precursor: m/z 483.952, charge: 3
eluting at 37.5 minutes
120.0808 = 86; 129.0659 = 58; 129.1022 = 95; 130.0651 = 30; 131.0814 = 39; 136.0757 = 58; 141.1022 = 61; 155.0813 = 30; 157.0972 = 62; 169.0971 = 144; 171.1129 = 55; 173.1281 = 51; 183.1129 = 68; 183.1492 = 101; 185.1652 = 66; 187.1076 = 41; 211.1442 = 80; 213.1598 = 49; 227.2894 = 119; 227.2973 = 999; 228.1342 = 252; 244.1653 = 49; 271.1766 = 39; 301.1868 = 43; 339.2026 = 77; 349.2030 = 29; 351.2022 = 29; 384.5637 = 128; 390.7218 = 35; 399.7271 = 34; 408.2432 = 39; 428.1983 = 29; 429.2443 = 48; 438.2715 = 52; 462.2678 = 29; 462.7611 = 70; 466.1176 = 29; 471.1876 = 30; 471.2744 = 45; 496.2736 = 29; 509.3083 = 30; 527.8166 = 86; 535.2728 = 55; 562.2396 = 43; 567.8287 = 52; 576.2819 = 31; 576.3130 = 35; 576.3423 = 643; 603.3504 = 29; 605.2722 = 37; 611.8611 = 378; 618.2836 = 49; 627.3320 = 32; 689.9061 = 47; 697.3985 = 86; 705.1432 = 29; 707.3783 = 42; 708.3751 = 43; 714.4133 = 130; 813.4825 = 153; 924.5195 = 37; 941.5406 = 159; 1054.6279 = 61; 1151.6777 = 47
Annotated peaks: y2 at 244.1653 | y3 at 301.1868 | y4 at 429.2443 | y6 at 714.4133 | y7 at 813.4825 | y8 at 941.5406 | y8^2 at 471.2744 | y9 at 1054.6279 | y9^2 at 527.8166 | y10 at 1151.6777 | y10^2 at 576.3423 | y11^2 at 611.8611 | y11^3 at 408.2432 | y13^2 at 689.9061 | b2 at 129.0659 | b3 at 228.1342 | b6 at 509.3083 | y1-H2O at 129.1022 | y8-NH3 at 924.5195 | y8-NH3^2 at 462.7611 | y10-NH3^2 at 567.8287 | y11-NH3^2 at 603.3504 | int. AP-CO at 141.1022 | int. GP at 155.0813 | int. GV at 157.0972 | int. AP at 169.0971 | int. VA at 171.1129 | int. PL-CO at 183.1492 | int. PL at 211.1442 | int. PLQ at 339.2026 | int. PLQV at 438.2715
Top hit: AGVAPLQVK[+58.0055]VQGPK (confidence 75%)
Measured neutral mass: 1448.834 Da

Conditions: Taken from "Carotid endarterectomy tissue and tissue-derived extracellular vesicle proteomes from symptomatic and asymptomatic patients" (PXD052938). The analysed material came from Homo sapiens. The protease used was trypsin. Spectra from Orbitrap Exploris 480, fragmentation method HCD.